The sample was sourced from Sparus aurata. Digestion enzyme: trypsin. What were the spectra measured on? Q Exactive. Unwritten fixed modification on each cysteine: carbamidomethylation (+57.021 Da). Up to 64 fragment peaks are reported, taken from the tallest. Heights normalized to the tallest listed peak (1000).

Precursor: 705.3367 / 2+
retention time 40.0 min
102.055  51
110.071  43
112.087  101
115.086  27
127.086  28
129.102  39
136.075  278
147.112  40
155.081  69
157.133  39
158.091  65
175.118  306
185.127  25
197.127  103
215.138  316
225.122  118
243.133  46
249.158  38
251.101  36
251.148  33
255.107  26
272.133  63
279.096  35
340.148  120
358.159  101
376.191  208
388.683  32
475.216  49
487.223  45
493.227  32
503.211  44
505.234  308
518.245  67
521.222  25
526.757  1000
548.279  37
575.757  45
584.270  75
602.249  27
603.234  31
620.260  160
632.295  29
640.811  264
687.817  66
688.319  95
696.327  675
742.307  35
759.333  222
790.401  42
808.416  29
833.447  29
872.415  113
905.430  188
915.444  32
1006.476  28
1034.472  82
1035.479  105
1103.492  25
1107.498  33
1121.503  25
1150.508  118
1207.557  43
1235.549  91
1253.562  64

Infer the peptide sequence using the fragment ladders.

The precursor ion at m/z 705.3367 carries charge 2+, so its neutral mass is 1408.659 Da.

y ions read from the C-terminal end; the starting point is water plus a proton (19.018):
y1 175.118: +156.100 = R
y3 376.191: +201.073 = a gap, perhaps N + S
y4 505.234: +129.043 = E
y5 620.260: +115.026 = D
What remains between the final y ion and the whole peptide (MH+)? 789.41 = a gap, left open

The b series is read from the N-terminus and starts from a proton (1.007):
b2 243.133: +242.126 = a gap, perhaps E + L/I, or K + N
b3 358.159: +115.026 = D
b4 521.222: +163.063 = Y
b6 790.401: +269.179 = a gap, perhaps L/I + R
b7 905.430: +115.029 = D
b8 1034.472: +129.042 = E
b9 1121.503: +87.031 = S
b10 1235.549: +114.046 = N
Taking water and the last b ion from MH+ leaves 156.11 = R

Sequence with mass gaps: (242.126 Da)DY(269.179 Da)DESNR.

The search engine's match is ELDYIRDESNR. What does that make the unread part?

242.126 = EL (calculated 242.127)
269.179 = IR (calculated 269.185)
Total: 1408.658 Da calculated, 1408.659 Da from the precursor.

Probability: 99%
Matched peaks:
* 102.055 = a1
* 112.087 = imm(R-NH3)
* 136.075 = imm(Y)
* 158.091 = y1-NH3
* 175.118 = y1
* 215.138 = a2
* 225.122 = b2-H2O
* 243.133 = b2
* 251.101 = int. DY-CO
* 272.133 = y2-NH3
* 279.096 = int. DY
* 340.148 = b3-H2O
* 358.159 = b3
* 376.191 = y3
* 388.683 = y6 2+
* 487.223 = y4-H2O
* 493.227 = a4
* 503.211 = b4-H2O
* 505.234 = y4
* 518.245 = y8-NH3 2+
* 521.222 = b4
* 526.757 = y8 2+
* 548.279 = int. DYIR
* 575.757 = y9-NH3 2+
* 584.270 = y9 2+
* 602.249 = y5-H2O
* 603.234 = y5-NH3
* 620.260 = y5
* 632.295 = y10-NH3 2+
* 640.811 = y10 2+
* 696.327 = precursor-H2O 2+
* 759.333 = y6-NH3
* 790.401 = b6
* 872.415 = y7-NH3
* 905.430 = b7
* 1006.476 = a8
* 1034.472 = b8
* 1035.479 = y8-NH3
* 1103.492 = b9-H2O
* 1121.503 = b9
* 1150.508 = y9-NH3
* 1207.557 = a10
* 1235.549 = b10